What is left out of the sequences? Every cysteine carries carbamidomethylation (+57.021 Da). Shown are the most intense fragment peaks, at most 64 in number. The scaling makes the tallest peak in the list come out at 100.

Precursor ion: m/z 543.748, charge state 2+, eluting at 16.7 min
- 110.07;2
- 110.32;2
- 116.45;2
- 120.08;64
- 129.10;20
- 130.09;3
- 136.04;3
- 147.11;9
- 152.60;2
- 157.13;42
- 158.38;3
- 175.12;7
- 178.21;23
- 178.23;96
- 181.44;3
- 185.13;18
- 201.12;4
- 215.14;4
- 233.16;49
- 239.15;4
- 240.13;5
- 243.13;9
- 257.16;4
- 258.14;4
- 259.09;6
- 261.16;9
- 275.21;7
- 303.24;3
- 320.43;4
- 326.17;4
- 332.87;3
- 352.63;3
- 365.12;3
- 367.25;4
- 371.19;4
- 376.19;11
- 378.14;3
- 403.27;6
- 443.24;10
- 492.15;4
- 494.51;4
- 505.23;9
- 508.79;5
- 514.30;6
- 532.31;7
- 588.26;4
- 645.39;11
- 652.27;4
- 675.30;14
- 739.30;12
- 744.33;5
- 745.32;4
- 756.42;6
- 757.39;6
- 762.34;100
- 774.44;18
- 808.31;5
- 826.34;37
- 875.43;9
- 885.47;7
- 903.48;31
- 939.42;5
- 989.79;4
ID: FLSSM[+15.9949]ESNR
Confidence in the match: almost certain, 99%
PTMs: oxidation on M5 | Formula: C44H71N13O17S | Calculated mass: 1085.4812 Da | Precursor neutral mass: 1085.481 Da | Order taken from the database: S7-N8
Identified fragments:
immonium F: 120.08
y1: 175.12
a2: 233.16
b2: 261.16
y3: 376.19
y4: 505.23
y5: 652.27
y6-CH4SO: 675.30
y6: 739.30
y7-CH4SO: 762.34
y7: 826.34
y8: 939.42
Likely interfering peptide: ALEEIEQKK, 2+, precursor 544.30. Ions: y1 147.11, b2 185.13, y2 275.21, y3 403.27, y4 532.31, y5 645.39, y6 774.44, y7 903.48

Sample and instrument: The analysed material came from Arabidopsis thaliana. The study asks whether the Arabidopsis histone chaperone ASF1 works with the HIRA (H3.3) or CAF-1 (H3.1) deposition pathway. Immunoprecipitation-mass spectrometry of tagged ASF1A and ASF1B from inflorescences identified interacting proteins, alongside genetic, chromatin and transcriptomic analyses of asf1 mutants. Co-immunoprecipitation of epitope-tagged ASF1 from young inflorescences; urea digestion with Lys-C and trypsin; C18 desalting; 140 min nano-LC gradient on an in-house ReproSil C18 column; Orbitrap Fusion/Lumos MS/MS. The sample: strain: Col-0; method: IP-MS, 140 min gradient, Orbitrap. Protein cleavage by trypsin. Fragmentation technique: HCD.